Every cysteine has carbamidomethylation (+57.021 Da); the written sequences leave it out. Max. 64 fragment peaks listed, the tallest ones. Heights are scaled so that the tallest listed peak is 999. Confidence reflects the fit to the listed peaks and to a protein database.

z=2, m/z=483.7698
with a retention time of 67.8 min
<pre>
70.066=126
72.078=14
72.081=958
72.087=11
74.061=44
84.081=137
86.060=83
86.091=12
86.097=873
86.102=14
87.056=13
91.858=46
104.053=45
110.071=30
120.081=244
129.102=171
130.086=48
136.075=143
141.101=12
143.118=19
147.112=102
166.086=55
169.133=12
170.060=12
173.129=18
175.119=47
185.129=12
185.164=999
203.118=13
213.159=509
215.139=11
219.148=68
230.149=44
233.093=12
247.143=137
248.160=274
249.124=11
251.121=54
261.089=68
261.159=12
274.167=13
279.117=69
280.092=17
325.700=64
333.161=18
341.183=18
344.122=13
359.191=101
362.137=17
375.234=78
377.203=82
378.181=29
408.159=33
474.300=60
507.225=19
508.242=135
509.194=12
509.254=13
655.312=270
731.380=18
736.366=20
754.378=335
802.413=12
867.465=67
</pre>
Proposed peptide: VLVFMETK (high, 99%)
Modified residues: none; Formula: C45H75N9O12S; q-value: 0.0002; Order not fixed by the main ion series: none
Ions assigned:
immonium V: 72.081
immonium T: 74.061
immonium K-NH3: 84.081
immonium L/I: 86.097
immonium M: 104.053
immonium F: 120.081
y1-H2O: 129.102
y1-NH3: 130.086
y1: 147.112
a2: 185.164
b2: 213.159
internal-VF-CO: 219.148
y2-H2O: 230.149
internal-ME-CO: 233.093
internal-VF: 247.143
y2: 248.160
internal-FM-CO: 251.121
internal-ME: 261.089
internal-FM: 279.117
y3-H2O: 359.191
internal-MET: 362.137
y3: 377.203
internal-VFM: 378.181
internal-FME: 408.159
internal-VFME: 507.225
y4: 508.242
y5: 655.312
y6-H2O: 736.366
y6: 754.378
b7-H2O: 802.413
y7: 867.465

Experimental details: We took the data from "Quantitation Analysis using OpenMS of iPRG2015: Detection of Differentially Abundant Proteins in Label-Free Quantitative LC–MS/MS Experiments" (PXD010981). The sample is from Saccharomyces cerevisiae. Benchmark study testing how statistical analysis affects the detection of differentially abundant proteins in label-free LC-MS/MS. Four samples with a constant yeast tryptic digest background were spiked with six proteins at different known amounts, and each sample was analysed in three acquisitions. This project holds the OpenMS analysis exported to mzTab. Sample details: strain: S288c (ATCC 204508); material: tryptic digest of whole cells with spiked-in protein digests; spike-in mixture: sample 1. Proteins were digested with trypsin. Data were collected with HCD fragmentation on Q Exactive.